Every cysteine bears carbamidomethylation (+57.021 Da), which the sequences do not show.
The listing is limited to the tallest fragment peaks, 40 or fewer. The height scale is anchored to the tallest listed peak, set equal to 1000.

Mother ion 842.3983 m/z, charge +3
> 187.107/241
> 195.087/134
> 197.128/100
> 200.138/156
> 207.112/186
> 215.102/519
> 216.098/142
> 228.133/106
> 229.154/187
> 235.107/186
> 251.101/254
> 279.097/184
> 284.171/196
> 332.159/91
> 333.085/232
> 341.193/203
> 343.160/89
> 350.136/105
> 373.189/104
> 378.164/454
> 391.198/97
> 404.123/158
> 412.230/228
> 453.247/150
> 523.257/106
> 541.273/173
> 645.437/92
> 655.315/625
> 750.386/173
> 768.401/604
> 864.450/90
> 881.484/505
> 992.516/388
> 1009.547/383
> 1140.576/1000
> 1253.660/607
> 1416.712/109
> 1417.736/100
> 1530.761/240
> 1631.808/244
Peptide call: VDYAGCDLTNYLMQLLNEAGHK (0.99)
Modifications: only the fixed ones
Formula: C109H169N29O36S2
Calculated mass: 2524.1726 Da
Error: +0.2 ppm
Peaks accounted for:
284.171: y2
341.193: y3
412.230: y4
541.273: y5
655.315: y6
768.401: y7
881.484: y8
1009.547: y9
1140.576: y10
1253.660: y11
1416.712: y12
1530.761: y13
1631.808: y14
215.102: b2
378.164: b3
523.257: y5-H2O
750.386: y7-H2O
864.450: y8-NH3
992.516: y9-NH3
187.107: a2
195.087: int. GH
200.138: int. LN-CO
207.112: int. YA-CO
216.098: int. TN
228.133: int. LN
235.107: int. YA
251.101: int. DY-CO
279.097: int. DY
333.085: int. GCD
350.136: int. DYA
373.189: int. LMQ
391.198: int. NYL
404.123: int. AGCD

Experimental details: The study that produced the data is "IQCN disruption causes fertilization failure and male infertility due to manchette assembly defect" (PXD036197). Origin (species): Mus musculus. Sample details: strain: C57BL/6J; material: testis; time: 8 weeks of age; extract: calmodulin immunoprecipitation eluate. Peptides were produced with trypsin as the protease. The instrument in this experiment was Q Exactive HF. These are deconvoluted peaks, so an ion of higher charge, the precursor included, can appear at its 1+ m/z.